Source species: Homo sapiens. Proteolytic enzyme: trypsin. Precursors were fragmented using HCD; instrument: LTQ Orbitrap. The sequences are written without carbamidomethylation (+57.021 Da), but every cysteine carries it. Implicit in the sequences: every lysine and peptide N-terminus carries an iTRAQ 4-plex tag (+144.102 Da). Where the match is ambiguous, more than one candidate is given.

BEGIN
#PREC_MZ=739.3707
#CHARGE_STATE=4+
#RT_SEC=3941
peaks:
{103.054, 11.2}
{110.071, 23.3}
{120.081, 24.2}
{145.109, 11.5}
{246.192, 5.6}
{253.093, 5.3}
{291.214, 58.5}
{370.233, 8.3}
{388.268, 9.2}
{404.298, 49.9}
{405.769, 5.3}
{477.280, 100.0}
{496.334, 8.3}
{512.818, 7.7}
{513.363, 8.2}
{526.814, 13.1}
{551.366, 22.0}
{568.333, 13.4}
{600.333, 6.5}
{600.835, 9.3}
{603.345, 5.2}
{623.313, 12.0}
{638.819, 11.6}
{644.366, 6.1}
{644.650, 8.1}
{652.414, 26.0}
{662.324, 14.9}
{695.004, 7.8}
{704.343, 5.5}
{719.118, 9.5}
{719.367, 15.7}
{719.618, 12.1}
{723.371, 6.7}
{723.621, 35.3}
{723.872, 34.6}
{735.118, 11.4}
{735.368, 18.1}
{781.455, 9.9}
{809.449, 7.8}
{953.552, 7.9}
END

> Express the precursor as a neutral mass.
Neutral mass: 2953.454 Da; formula: (m/z − 1.00728) × 4.

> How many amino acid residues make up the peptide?
Its length is 22 residues.

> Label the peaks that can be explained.
110.071 -> immonium H, 120.081 -> immonium F, 145.109 -> tag ion, 253.093 -> HD internal, 291.214 -> y1, 370.233 -> b5^2, 404.298 -> y2, 477.280 -> b7^2, 496.334 -> b3-17, 513.363 -> b3, 526.814 -> b8^2, 551.366 -> y3, 600.333 -> b9^2, 600.835 -> b9^2 M+1, 638.819 -> y9^2, 652.414 -> y4, 723.371 -> parent-64^4, 735.118 -> parent-17^4, 735.368 -> parent-17^4 M+1, 781.455 -> y5, 953.552 -> b7

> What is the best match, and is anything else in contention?
#1 LVRPEVDVM(+15.99)CTAFHDNEETFLK (99%)

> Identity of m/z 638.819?
Identity of m/z 638.819: y9^2 - the last 9 residues (HDNEETFLK), charge 2+.

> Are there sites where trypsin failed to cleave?
Zero missed sites.

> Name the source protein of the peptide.
Albumin (ALB, P02768), residues 139 to 160.

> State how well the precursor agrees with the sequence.
We calculate m/z 739.3712, so the error is -0.7 ppm.